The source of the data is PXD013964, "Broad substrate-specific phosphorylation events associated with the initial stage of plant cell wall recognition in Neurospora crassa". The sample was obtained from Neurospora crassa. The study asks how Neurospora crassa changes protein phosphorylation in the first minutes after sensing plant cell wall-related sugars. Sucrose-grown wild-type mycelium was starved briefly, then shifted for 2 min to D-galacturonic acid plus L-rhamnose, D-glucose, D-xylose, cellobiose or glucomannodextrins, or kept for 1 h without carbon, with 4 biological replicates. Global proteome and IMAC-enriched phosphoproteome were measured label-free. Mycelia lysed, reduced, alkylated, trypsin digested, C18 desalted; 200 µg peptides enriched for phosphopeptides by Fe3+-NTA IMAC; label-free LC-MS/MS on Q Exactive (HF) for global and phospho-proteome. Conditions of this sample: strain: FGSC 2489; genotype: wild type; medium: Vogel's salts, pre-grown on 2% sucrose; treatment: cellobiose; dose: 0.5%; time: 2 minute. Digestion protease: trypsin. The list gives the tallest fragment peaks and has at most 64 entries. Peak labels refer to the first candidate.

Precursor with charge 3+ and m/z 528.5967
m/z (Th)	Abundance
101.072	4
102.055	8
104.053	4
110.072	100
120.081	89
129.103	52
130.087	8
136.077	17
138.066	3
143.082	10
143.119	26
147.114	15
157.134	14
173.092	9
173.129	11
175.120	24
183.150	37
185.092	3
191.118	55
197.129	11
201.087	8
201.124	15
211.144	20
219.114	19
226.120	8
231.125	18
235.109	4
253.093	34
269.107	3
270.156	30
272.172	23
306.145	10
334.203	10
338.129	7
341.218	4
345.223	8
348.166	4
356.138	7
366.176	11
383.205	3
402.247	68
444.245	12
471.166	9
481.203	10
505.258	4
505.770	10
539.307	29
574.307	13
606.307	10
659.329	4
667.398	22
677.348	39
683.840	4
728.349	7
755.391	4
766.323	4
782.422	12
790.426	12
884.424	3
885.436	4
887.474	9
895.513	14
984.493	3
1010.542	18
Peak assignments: 104.053 imm(M) | 110.072 imm(H) | 120.081 imm(F) | 175.120 y1 | 191.118 a2 | 219.114 b2 | 235.109 FS internal | 253.093 HD internal | 269.107 MH internal | 270.156 y5^2+ | 306.145 b3 | 334.203 y6^2+ | 338.129 SMH-18 internal | 345.223 y3 | 356.138 SMH internal | 366.176 HDI internal | 383.205 y7-17^2+ | 402.247 y4 | 471.166 SMHD internal | 481.203 HDID internal | 505.770 y9^2+ | 539.307 y5 | 574.307 y10^2+ | 667.398 y6 | 782.422 y7 | 895.513 y8 | 1010.542 y9
Leading candidate: AFSMHDIDKHGIGR
Match probability: 99%
Mods: none; Theoretical neutral mass: 1582.7674 Da; Share of listed intensity explained: 58%; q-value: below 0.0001; Source protein: Arginase (aga-1, P33280); Position in protein: 247-260; Organism: Neurospora crassa; Neutral mass: 1582.768 Da; Residues whose order the peaks leave open: A1-F2, I12-G13